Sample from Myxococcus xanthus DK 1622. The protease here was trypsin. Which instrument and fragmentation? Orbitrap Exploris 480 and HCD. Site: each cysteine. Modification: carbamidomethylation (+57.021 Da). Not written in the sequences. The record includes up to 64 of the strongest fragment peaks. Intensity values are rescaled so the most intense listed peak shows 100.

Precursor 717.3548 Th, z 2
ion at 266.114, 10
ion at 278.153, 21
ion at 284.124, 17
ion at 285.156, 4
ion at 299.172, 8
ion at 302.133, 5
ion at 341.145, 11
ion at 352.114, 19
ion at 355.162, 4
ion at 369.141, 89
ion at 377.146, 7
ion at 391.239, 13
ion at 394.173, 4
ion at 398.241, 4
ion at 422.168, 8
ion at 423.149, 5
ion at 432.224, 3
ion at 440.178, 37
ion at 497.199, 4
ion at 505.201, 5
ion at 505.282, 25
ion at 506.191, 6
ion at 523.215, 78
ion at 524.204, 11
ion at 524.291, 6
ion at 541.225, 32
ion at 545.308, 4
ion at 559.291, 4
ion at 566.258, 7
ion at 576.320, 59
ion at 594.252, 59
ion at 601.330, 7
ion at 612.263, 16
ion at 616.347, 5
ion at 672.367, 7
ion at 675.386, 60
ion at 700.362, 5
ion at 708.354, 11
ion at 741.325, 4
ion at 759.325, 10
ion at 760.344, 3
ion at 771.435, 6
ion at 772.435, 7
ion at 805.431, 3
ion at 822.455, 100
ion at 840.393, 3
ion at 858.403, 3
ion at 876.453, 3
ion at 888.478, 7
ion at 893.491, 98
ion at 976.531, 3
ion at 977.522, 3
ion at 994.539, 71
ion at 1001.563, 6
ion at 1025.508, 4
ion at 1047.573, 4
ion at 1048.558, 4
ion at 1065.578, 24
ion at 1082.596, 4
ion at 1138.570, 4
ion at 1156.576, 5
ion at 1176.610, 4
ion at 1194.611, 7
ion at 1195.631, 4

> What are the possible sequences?
[-17.0265]-QQEATAFVANLMK
ID confidence: 99%
Other possibilities: none found

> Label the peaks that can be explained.
y2 278.153, int EAT-18 284.124, int VAN 285.156, int ANL 299.172, int EAT 302.133, a3 341.145, b3-17 352.114, b3 369.141, y3 391.239, int VANL 398.241, b4-18 422.168, b4-17 423.149, int FVAN 432.224, b4 440.178, y4 505.282, b5-18 523.215, b5-17 524.204, y10-18^2 524.291, b5 541.225, y5-17 559.291, y5 576.320, b6-18 594.252, b6 612.263, y6 675.386, precursor-18^2 708.354, b7-18 741.325, b7 759.325, y7-17 805.431, y7 822.455, b8-18 840.393, b8 858.403, y8 893.491, y9-18 976.531, y9-17 977.522, y9 994.539, y10-18 1047.573, y10-17 1048.558, y10 1065.578, y11-18 1176.610, y11 1194.611